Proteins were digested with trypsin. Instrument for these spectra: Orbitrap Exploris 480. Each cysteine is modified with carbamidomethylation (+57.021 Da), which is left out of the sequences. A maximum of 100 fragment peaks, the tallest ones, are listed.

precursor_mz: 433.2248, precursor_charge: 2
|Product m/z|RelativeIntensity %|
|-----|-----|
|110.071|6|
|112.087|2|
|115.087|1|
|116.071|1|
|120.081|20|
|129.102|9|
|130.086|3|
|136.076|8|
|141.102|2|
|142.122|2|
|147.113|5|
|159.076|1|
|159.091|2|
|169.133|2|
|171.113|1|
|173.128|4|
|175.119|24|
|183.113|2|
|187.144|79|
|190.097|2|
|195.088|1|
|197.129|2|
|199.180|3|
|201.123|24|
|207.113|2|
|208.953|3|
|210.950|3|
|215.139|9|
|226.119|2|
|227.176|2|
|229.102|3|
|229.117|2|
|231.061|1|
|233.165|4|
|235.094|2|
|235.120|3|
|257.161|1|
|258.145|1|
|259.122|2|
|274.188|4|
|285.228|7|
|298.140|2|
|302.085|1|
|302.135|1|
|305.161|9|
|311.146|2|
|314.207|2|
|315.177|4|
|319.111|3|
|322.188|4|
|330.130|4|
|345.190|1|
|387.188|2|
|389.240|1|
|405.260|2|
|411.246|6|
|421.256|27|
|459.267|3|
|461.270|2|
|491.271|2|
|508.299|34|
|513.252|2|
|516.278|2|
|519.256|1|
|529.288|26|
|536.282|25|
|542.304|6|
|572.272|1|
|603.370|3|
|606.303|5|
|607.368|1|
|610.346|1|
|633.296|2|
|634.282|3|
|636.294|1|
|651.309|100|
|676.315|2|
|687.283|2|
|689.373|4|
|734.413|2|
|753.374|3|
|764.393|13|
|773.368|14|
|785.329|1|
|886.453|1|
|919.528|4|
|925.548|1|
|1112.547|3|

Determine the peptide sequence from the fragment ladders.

The neutral mass is 864.435 Da for the 2+ precursor at m/z 433.2248.

From the C-terminus, the y series, with water plus one proton (19.018) as its origin:
y1 175.119: +156.101 = R
y2 322.188: +147.069 = F
y3 421.256: +99.068 = V
y4 536.282: +115.026 = D
y5 651.309: +115.027 = D
y6 764.393: +113.084 = L/I
From the last y ion up to MH+: 101.05 = T

matched_peptide = TLDDVFR; calculated_mass = 864.434 Da. Telling L from I takes more than these masses.

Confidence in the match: 0.99
Peak labels: imm R-NH3 = 112.087; imm F = 120.081; y1 = 175.119; a2 = 187.144; b2-H2O = 197.129; int LD-CO = 201.123; b2 = 215.139; int LD = 229.117; int DD = 231.061; y2-NH3 = 305.161; y2 = 322.188; int DDV = 330.130; y3 = 421.256; y4-NH3 = 519.256; y4 = 536.282; y5-H2O = 633.296; y5-NH3 = 634.282; y5 = 651.309; y6 = 764.393